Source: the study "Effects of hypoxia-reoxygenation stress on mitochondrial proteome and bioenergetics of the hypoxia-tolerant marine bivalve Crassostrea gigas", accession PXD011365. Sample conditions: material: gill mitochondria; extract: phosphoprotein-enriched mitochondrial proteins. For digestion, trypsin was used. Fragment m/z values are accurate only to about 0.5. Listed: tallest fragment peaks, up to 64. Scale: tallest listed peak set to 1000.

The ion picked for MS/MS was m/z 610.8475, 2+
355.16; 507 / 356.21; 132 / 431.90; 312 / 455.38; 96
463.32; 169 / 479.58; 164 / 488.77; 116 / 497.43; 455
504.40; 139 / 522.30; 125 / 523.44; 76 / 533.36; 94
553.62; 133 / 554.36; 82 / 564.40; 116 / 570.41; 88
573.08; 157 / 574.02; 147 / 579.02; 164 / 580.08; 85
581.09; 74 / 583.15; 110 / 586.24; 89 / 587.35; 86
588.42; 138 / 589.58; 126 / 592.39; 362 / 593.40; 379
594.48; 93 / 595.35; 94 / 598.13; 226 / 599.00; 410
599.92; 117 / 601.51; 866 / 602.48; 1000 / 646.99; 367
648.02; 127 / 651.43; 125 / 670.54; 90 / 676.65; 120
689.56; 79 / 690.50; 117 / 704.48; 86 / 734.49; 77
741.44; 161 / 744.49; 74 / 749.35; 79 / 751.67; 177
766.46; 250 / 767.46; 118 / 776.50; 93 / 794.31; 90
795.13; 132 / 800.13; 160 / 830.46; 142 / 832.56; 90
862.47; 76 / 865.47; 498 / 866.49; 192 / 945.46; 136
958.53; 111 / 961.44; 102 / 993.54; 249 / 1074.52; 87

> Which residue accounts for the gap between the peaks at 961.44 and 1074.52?
The two peaks differ by 113.08; this matches leucine or isoleucine (L/I), residue mass 113.08.

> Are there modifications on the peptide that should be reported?
No, none to report.

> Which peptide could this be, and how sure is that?
NLKVDEYVIK (99%)

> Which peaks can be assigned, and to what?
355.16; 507 [n/a] / 356.21; 132 [n/a] / 431.90; 312 [b7++] / 455.38; 96 [b4]
463.32; 169 [n/a] / 479.58; 164 [n/a] / 488.77; 116 [n/a] / 497.43; 455 [y8++]
504.40; 139 [y4-H2O] / 522.30; 125 [y4] / 523.44; 76 [n/a] / 533.36; 94 [n/a]
553.62; 133 [n/a] / 554.36; 82 [n/a] / 564.40; 116 [n/a] / 570.41; 88 [b5]
573.08; 157 [n/a] / 574.02; 147 [n/a] / 579.02; 164 [n/a] / 580.08; 85 [n/a]
581.09; 74 [n/a] / 583.15; 110 [n/a] / 586.24; 89 [n/a] / 587.35; 86 [n/a]
588.42; 138 [n/a] / 589.58; 126 [n/a] / 592.39; 362 [n/a] / 593.40; 379 [n/a]
594.48; 93 [n/a] / 595.35; 94 [n/a] / 598.13; 226 [n/a] / 599.00; 410 [n/a]
599.92; 117 [n/a] / 601.51; 866 [p-H2O++] / 602.48; 1000 [n/a] / 646.99; 367 [n/a]
648.02; 127 [n/a] / 651.43; 125 [y5] / 670.54; 90 [n/a] / 676.65; 120 [n/a]
689.56; 79 [n/a] / 690.50; 117 [n/a] / 704.48; 86 [n/a] / 734.49; 77 [n/a]
741.44; 161 [n/a] / 744.49; 74 [n/a] / 749.35; 79 [y6-NH3] / 751.67; 177 [n/a]
766.46; 250 [y6] / 767.46; 118 [y6 M+1] / 776.50; 93 [n/a] / 794.31; 90 [n/a]
795.13; 132 [n/a] / 800.13; 160 [n/a] / 830.46; 142 [n/a] / 832.56; 90 [n/a]
862.47; 76 [b7] / 865.47; 498 [y7] / 866.49; 192 [y7 M+1] / 945.46; 136 [n/a]
958.53; 111 [n/a] / 961.44; 102 [b8] / 993.54; 249 [y8] / 1074.52; 87 [b9]

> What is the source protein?
Succinate--CoA ligase [GDP-forming] subunit beta, mitochondrial (A0A8W8LVV8), residues 78 to 87 (other genes whose proteins hold it: 2).

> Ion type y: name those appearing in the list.
y4, y5, y6, y7 and y8.